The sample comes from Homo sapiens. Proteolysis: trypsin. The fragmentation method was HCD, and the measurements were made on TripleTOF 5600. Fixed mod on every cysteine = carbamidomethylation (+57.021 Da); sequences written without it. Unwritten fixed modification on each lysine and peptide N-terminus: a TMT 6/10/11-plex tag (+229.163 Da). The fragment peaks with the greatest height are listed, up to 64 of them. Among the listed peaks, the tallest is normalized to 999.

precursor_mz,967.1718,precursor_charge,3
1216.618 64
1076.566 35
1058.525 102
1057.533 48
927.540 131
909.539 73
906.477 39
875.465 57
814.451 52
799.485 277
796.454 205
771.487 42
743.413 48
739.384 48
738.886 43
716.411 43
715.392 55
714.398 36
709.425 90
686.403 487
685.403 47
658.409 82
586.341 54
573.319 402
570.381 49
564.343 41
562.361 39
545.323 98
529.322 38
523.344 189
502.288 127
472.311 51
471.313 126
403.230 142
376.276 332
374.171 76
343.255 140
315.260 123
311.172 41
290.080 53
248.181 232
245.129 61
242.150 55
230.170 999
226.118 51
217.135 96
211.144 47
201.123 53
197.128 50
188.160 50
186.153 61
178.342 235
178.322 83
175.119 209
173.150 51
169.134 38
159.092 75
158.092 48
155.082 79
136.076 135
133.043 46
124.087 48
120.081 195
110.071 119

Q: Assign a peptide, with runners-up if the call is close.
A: GTNALLQCEVSGTGPFEISWFK (near certain)

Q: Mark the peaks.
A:
120.081	immonium F
133.043	immonium C(cam)
159.092	immonium W
230.170	intact tag
374.171	internal-PFE
376.276	y1
523.344	y2
545.323	a4
573.319	b4
658.409	a5
686.403	b5
709.425	y3
771.487	a6
796.454	y4
799.485	b6
909.539	y5
927.540	b7
1216.618	b9

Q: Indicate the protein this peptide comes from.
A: Titin (TTN, Q8WZ42), residues 4772 to 4793.

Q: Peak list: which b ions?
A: b4, b5, b6, b7 and b9.

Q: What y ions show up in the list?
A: y1, y2, y3, y4 and y5.